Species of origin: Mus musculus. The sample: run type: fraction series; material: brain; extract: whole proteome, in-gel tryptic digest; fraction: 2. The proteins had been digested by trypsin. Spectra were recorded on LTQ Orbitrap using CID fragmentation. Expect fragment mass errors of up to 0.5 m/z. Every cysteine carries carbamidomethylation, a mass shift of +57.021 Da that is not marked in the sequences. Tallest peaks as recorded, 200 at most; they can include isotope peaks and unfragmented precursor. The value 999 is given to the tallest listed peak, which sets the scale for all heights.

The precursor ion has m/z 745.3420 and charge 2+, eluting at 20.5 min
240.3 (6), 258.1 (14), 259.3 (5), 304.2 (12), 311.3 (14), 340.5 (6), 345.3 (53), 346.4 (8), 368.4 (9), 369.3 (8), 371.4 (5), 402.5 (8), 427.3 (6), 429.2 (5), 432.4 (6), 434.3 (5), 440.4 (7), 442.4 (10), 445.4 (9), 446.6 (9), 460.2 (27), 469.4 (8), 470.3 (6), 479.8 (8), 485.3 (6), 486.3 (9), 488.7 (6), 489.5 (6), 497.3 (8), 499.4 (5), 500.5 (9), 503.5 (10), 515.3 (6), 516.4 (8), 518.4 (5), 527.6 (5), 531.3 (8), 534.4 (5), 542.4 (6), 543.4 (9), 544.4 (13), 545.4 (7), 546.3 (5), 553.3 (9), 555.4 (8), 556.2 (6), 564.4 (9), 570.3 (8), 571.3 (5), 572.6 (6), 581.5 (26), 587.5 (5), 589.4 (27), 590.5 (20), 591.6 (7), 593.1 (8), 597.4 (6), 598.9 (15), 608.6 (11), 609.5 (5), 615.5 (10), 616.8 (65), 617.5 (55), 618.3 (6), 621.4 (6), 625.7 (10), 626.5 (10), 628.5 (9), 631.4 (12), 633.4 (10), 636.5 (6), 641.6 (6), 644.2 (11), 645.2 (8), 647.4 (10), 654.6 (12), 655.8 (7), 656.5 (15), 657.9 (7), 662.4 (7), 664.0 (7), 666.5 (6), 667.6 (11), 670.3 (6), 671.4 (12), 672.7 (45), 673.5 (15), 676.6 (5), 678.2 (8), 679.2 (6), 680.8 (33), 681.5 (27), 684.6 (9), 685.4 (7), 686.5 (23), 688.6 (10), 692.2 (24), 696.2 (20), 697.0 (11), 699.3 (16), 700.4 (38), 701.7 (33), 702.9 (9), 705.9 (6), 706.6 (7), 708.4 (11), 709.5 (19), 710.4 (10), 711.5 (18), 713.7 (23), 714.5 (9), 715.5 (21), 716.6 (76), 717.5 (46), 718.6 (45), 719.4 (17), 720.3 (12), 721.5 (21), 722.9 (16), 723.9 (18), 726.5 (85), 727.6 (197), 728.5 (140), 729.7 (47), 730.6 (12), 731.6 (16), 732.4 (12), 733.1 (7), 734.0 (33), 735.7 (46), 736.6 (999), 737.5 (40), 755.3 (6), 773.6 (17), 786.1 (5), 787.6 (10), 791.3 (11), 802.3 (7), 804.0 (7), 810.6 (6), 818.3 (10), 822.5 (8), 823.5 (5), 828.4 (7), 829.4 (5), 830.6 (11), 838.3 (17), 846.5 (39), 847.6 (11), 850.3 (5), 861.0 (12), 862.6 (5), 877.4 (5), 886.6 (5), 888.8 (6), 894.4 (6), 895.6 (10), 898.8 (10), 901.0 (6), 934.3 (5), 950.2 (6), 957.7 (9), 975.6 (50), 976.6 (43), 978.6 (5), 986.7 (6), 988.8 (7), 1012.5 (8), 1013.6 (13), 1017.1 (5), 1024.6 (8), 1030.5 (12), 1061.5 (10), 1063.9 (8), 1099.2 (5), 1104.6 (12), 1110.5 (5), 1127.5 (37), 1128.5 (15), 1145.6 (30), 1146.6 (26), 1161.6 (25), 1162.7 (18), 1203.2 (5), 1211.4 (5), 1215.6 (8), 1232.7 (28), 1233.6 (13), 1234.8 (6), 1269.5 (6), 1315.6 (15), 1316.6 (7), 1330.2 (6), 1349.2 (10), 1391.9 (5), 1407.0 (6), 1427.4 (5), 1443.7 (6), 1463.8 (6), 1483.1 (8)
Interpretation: EQAGEEEKEDAVR (secure)
Theoretical neutral mass: 1488.6692 Da; Precursor mass error: +0.1 ppm; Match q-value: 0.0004; Observed mass: 1488.669 Da; Order not shown by the fragments: E1-Q2, G4-E5, E7-K8, A11-R13
Fragment assignments: 736.6 (p-H2O 2+); 345.3 (y3); 975.6 (y8); 846.5 (y7); 700.4 (y6-NH3); 1127.5 (b10-H2O); 1145.6 (b10); 1232.7 (y11); 589.4 (y5); 460.2 (y4); 581.5 (y10 2+); 1146.6 (b10 iso1); 1161.6 (y10); 1162.7 (y10 iso1); 1233.6 (y11 iso1); 847.6 (y7 iso1)